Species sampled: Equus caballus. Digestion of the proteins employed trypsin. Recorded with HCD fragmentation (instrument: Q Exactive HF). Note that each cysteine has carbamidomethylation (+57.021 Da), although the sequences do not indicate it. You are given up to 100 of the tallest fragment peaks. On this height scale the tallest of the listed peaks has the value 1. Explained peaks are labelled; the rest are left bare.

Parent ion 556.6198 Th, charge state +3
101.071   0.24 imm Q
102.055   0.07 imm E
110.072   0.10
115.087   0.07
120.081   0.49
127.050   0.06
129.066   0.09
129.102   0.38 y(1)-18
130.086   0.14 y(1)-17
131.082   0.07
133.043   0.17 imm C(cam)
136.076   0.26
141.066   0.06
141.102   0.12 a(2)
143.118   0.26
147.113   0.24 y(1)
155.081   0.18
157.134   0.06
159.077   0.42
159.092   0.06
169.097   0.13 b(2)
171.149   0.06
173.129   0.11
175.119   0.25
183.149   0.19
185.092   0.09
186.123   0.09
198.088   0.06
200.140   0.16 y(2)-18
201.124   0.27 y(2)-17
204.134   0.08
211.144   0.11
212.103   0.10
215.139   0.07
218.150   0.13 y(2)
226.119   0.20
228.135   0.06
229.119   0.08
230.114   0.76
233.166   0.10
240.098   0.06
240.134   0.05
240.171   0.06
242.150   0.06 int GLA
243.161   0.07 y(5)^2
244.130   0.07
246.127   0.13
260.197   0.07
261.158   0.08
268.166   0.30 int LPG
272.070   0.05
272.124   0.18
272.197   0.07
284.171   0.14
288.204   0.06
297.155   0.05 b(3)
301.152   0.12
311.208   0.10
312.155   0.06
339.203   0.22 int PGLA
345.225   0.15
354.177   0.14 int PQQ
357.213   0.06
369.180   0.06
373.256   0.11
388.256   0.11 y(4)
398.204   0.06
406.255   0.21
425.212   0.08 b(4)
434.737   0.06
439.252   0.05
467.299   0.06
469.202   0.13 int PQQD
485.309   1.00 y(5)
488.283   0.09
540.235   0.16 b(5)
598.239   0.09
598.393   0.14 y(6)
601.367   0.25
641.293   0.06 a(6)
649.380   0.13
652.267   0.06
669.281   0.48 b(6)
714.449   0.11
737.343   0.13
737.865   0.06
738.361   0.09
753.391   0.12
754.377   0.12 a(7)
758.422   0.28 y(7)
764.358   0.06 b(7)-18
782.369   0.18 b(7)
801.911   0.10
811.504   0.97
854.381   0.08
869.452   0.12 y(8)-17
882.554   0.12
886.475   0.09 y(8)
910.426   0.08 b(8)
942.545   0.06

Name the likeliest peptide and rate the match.
APQQDEIQCLPGLAK
Confidence in the match: 0.99

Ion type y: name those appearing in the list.
y1, y2, y4, y5, y6, y7 and y8.